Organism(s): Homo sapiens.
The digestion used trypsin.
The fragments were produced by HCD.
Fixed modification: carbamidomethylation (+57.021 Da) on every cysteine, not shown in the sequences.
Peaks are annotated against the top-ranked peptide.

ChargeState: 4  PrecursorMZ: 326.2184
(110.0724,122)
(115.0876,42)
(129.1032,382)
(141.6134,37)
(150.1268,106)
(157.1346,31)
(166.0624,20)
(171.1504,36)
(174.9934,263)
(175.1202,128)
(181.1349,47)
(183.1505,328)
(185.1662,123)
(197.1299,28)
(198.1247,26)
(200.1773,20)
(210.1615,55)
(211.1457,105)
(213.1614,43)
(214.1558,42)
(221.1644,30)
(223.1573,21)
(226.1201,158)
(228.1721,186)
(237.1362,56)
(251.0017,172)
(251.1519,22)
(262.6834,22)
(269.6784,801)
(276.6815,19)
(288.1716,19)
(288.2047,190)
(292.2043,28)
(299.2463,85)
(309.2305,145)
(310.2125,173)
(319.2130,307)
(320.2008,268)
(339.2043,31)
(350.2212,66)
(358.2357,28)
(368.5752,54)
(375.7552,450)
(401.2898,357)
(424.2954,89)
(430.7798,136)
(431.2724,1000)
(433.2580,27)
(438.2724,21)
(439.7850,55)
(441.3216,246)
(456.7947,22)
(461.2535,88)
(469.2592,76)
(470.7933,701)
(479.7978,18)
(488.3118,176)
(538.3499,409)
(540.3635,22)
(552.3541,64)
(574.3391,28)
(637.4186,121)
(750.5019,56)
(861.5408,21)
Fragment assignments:
* 175.1202 = y1 +R
* 288.2047 = y2 +L
* 401.2898 = y3 +I
* 538.3499 = y4 +H
* 269.6784 = y4^2
* 637.4186 = y5 +V
* 319.2130 = y5^2
* 750.5019 = y6 +L
* 375.7552 = y6^2
* 439.7850 = y7^2 +Q
* 488.3118 = y8^2 +P
* 228.1721 = b2 +KV
* 424.2954 = b4 +VP
* 552.3541 = b5 +Q
* 276.6815 = b5^2
* 861.5408 = y7-17
* 431.2724 = y7-17^2
* 479.7978 = y8-17^2
* 210.1615 = b2-18
* 211.1457 = b2-17
* 309.2305 = b3-18
* 310.2125 = b3-17
* 200.1773 = a2
* 299.2463 = a3
* 185.1662 = int. LV-28
* 197.1299 = int. VP
* 198.1247 = int. PQ-28
* 213.1614 = int. LV
* 223.1573 = int. HI-28
* 226.1201 = int. PQ
* 237.1362 = int. VH
* 251.1519 = int. HI
* 339.2043 = int. PQL
* 350.2212 = int. LVH
* 438.2724 = int. VPQL
* 110.0724 = imm(H)
Peptide call: KVVPQLVHILR
Probability: 0.99
Modifications: none | Calculated mass: 1300.8343 Da | Matched intensity: 64% | Backbone bonds with an ion: 9 of 10 | Protein's organism: Homo sapiens | Neutral mass: 1300.844 Da | Residues whose order the peaks leave open: K1-V2